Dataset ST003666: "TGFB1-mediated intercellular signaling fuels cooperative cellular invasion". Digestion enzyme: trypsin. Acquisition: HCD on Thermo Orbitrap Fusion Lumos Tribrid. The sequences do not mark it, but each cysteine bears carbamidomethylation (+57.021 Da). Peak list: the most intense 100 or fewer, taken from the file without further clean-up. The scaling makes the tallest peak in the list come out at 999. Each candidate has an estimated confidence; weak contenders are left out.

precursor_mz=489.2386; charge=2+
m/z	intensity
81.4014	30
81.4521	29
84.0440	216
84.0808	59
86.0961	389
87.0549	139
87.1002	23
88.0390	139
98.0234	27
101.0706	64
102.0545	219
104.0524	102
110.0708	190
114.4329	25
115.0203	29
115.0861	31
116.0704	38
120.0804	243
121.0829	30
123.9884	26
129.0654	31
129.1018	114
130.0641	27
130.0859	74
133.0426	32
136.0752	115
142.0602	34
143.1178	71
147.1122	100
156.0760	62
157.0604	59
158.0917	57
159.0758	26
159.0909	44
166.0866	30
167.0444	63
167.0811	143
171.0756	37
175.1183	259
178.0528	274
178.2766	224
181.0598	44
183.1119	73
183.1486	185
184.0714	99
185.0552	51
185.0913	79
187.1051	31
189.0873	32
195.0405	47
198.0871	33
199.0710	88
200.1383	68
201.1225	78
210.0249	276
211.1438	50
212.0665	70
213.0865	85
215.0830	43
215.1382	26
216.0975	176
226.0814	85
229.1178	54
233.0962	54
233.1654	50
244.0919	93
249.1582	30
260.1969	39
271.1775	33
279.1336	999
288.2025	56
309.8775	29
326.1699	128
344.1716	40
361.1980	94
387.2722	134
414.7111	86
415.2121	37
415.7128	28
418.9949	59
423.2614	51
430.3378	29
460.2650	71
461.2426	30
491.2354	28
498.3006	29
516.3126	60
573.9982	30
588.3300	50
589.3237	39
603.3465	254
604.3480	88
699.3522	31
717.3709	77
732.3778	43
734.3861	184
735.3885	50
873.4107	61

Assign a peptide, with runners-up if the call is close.
#1 NEMSEVLR (prob. 0.99)

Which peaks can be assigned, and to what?
84.0440 (Imm-E-H2O), 86.0961 (Imm-L/I), 87.0549 (a(1)), 87.1002 (Imm-L/I iso1), 102.0545 (Imm-E), 104.0524 (Imm-M), 158.0917 (y(1)-NH3), 175.1183 (y(1)), 216.0975 (a(2)), 226.0814 (b(2)-H2O), 244.0919 (b(2)), 271.1775 (y(2)-NH3), 288.2025 (y(2)), 387.2722 (y(3)), 498.3006 (y(4)-H2O), 516.3126 (y(4)), 603.3465 (y(5)), 604.3480 (y(5) iso1), 734.3861 (y(6)), 735.3885 (y(6) iso1)

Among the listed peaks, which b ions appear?
b2.

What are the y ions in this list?
y1, y2, y3, y4, y5 and y6.